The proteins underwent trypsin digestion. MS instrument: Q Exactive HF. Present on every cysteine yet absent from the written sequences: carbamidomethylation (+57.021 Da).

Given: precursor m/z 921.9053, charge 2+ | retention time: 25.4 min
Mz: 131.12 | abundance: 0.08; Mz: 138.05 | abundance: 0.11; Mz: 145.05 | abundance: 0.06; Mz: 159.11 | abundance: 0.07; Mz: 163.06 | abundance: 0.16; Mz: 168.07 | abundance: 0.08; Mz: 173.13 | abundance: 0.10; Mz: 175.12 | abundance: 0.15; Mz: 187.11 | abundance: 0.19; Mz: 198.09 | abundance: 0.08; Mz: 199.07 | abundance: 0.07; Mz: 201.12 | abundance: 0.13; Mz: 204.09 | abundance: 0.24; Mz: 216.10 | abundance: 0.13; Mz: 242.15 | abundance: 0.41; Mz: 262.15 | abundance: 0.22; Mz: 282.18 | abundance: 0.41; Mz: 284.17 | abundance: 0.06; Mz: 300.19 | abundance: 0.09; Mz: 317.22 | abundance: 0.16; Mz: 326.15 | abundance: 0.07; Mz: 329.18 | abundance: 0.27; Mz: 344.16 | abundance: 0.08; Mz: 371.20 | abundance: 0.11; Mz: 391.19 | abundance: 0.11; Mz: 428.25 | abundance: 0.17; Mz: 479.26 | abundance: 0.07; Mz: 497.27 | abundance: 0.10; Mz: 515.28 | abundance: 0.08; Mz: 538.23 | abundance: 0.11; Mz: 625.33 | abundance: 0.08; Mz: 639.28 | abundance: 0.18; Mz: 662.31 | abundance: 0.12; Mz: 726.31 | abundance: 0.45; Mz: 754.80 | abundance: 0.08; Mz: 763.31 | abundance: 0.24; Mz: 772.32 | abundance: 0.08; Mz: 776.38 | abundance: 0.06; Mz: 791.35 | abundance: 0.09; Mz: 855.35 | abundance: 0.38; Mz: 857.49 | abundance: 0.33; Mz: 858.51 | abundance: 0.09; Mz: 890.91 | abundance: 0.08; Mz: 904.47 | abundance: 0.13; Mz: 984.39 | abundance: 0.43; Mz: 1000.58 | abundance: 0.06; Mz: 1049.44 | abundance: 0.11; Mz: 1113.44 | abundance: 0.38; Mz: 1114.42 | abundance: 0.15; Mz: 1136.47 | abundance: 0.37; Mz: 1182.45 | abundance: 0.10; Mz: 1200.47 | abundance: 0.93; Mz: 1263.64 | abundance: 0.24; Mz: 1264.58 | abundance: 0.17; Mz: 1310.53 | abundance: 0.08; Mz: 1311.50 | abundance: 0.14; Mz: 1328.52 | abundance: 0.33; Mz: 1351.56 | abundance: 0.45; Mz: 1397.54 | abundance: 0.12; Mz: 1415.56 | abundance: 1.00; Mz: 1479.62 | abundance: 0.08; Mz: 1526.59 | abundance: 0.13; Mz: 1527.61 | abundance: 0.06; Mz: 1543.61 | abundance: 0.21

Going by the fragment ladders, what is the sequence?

The 2+ precursor at m/z 921.9053 corresponds to a neutral mass of 1841.796 Da.

Here is the y series, read from the C-terminus and starting from water plus a proton (19.018):
y1 175.12: +156.10 = R
y2 262.15: +87.03 = S
y3 391.19: +129.04 = E
y4 538.23: +147.04 = M(+15.99)
y5 639.28: +101.05 = T
y6 726.31: +87.03 = S
y7 855.35: +129.04 = E
y8 984.39: +129.04 = E
y9 1113.44: +129.05 = E
y10 1200.47: +87.03 = S
y11 1328.52: +128.05 = Q
y12 1415.56: +87.04 = S
y13 1543.61: +128.05 = Q
Beyond the last y ion, up to the whole peptide (MH+): 299.19 = residues not identified by this step

Reading from the N-terminal end, the b series starts at a proton (1.007):
b2 187.11: +186.10 = a gap consistent with S + V
b3 300.19: +113.08 = L/I
b4 428.25: +128.06 = Q
b5 515.28: +87.03 = S

Putting the steps together: [186.10]LQSQSEEESTM[+15.9949]ESR. This is not a full sequence. I and L are not distinguished.

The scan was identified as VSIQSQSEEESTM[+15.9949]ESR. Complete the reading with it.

The gap of 186.10 is VS, calculated 186.100.
Whole peptide: calculated 1841.795 Da, measured 1841.796.

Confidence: 99%
Peak annotations: a2 (159.11); int. SI-CO (173.13); y1 (175.12); b2 (187.11); int. QS-H2O (198.09); int. SI (201.12); int. QS (216.10); int. IQ (242.15); y2 (262.15); b3-H2O (282.18); b3 (300.19); int. QSQ-H2O (326.15); int. SIQ (329.18); int. QSQ (344.16); y3 (391.19); b4 (428.25); b5-H2O (497.27); b5 (515.28); y4 (538.23); b6-H2O (625.33); y5 (639.28); y6-CH4SO (662.31); y6 (726.31); y13-H2O^2 (763.31); y13^2 (772.32); y7-CH4SO (791.35); y7 (855.35); y8 (984.39); y9-CH4SO (1049.44); y9 (1113.44); y10-CH4SO (1136.47); y10-H2O (1182.45); y10 (1200.47); y11-NH3 (1311.50); y11 (1328.52); y12-CH4SO (1351.56); y12-H2O (1397.54); y12 (1415.56); y13-CH4SO (1479.62); y13-NH3 (1526.59); y13 (1543.61)